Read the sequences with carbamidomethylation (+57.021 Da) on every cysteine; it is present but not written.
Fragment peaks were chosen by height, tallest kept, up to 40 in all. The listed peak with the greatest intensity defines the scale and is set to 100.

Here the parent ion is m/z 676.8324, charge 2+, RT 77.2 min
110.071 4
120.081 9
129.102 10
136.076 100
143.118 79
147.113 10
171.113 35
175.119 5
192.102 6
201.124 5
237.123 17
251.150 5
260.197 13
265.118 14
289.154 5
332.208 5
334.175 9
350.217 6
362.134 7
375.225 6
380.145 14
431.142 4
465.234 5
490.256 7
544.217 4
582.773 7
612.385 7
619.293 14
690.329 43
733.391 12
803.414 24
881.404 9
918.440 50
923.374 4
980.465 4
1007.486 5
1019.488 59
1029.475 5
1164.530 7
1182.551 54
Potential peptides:
* AVYTDIAEDDLK | 99%
Elemental formula: C59H93N13O23
Explained intensity: 84%
Cleavages seen: 9 of 11
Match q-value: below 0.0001
Residues whose order the peaks leave open: A1-V2, E8-D9
Fragment annotation: y1-H2O (129.102); Imm-Y (136.076); a2 (143.118); y1 (147.113); b2 (171.113); internal-YT-CO (237.123); y2 (260.197); internal-YT (265.118); b3 (334.175); internal-YTD-H2O (362.134); y3 (375.225); internal-YTD (380.145); internal-AEDD (431.142); y10-H2O++ (582.773); y5 (619.293); y6 (690.329); y7 (803.414); y8 (918.440); y9 (1019.488); y10-H2O (1164.530); y10 (1182.551)

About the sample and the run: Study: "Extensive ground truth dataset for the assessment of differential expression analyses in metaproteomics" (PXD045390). enzyme=trypsin. The fragmentation method was HCD, and the measurements were made on Orbitrap Exploris 480.